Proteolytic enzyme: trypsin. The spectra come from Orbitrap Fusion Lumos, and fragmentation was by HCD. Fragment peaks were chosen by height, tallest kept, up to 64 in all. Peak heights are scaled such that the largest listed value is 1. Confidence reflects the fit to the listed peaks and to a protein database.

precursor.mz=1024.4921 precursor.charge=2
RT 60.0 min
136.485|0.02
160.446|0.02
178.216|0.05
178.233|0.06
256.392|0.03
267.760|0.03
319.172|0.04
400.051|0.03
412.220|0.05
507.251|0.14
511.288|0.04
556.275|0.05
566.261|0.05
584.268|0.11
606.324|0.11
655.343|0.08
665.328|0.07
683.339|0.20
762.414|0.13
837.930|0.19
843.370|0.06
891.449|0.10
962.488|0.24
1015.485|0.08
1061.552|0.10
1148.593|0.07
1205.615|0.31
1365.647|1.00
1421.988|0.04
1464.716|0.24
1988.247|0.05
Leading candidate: GDSGGPLVC[Carbamidomethyl]GSVAEGVVTSGSR
Confidence: confident, 99%
Elemental formula: C82H138N26O33S | Theoretical neutral mass: 2046.9640 Da | Mass error: +2.7 ppm | Matched intensity: 89% | Cleavages seen: 12 of 21
Marked peaks: 1365.647 = y14, 1205.615 = y13, 1464.716 = y15, 962.488 = y10, 683.339 = b8, 837.930 = y17(2+), 507.251 = y5, 762.414 = y8, 584.268 = b7, 606.324 = y6, 891.449 = y9, 1061.552 = y11, 655.343 = a8, 1015.485 = prec-H2O(2+), 1148.593 = y12, 665.328 = b8-H2O, 843.370 = b9, 556.275 = a7, 566.261 = b7-H2O, 319.172 = y3